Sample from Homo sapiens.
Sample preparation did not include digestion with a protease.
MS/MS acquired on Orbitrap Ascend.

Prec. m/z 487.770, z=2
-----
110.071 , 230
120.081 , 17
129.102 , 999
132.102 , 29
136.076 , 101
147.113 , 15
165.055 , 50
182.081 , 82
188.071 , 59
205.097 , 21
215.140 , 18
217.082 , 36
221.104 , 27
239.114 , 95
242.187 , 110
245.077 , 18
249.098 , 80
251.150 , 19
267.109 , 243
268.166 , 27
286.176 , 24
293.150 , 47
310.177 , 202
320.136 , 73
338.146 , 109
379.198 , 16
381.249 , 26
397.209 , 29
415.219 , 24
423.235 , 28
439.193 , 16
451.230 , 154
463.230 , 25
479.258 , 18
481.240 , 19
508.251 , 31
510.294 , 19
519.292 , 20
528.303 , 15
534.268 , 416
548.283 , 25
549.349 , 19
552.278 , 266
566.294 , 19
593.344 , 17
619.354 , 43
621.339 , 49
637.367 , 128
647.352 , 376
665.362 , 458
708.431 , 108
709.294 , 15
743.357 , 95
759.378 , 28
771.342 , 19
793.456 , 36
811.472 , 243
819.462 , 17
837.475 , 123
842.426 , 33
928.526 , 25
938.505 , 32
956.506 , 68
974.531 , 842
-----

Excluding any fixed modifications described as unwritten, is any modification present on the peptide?
Modifications to report: none.

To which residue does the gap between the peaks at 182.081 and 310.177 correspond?
The observed gap, 128.096, agrees with the residue mass of lysine (K), 128.095.

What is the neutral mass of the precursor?
Subtract 1.00728 from the m/z and multiply the result by 2: 973.525 Da.

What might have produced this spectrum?
* HEALTLKY | 99%

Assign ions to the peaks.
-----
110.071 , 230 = imm. H
120.081 , 17 = n/a
129.102 , 999 = n/a
132.102 , 29 = n/a
136.076 , 101 = imm. Y
147.113 , 15 = n/a
165.055 , 50 = n/a
182.081 , 82 = y1
188.071 , 59 = n/a
205.097 , 21 = n/a
215.140 , 18 = int. LT
217.082 , 36 = n/a
221.104 , 27 = n/a
239.114 , 95 = a2
242.187 , 110 = int. LK
245.077 , 18 = n/a
249.098 , 80 = b2-H2O
251.150 , 19 = n/a
267.109 , 243 = b2
268.166 , 27 = int. ALT-H2O
286.176 , 24 = int. ALT
293.150 , 47 = y2-NH3
310.177 , 202 = y2
320.136 , 73 = b3-H2O
338.146 , 109 = b3
379.198 , 16 = n/a
381.249 , 26 = n/a
397.209 , 29 = n/a
415.219 , 24 = int. EALT
423.235 , 28 = a4
439.193 , 16 = n/a
451.230 , 154 = b4
463.230 , 25 = n/a
479.258 , 18 = p-NH3²⁺
481.240 , 19 = n/a
508.251 , 31 = n/a
510.294 , 19 = n/a
519.292 , 20 = n/a
528.303 , 15 = n/a
534.268 , 416 = b5-H2O
548.283 , 25 = n/a
549.349 , 19 = n/a
552.278 , 266 = b5
566.294 , 19 = n/a
593.344 , 17 = n/a
619.354 , 43 = n/a
621.339 , 49 = n/a
637.367 , 128 = a6
647.352 , 376 = b6-H2O
665.362 , 458 = b6
708.431 , 108 = y6
709.294 , 15 = n/a
743.357 , 95 = n/a
759.378 , 28 = n/a
771.342 , 19 = n/a
793.456 , 36 = b7
811.472 , 243 = n/a
819.462 , 17 = y7-H2O
837.475 , 123 = y7
842.426 , 33 = n/a
928.526 , 25 = n/a
938.505 , 32 = n/a
956.506 , 68 = n/a
974.531 , 842 = p
-----

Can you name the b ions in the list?
b2, b3, b4, b5, b6 and b7.

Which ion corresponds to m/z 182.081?
The peak at m/z 182.081 belongs to y1, i.e. the last residue (Y), charge 1+.

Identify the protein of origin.
Signal recognition particle receptor subunit alpha (SRPRA, P08240), residues 49 to 56.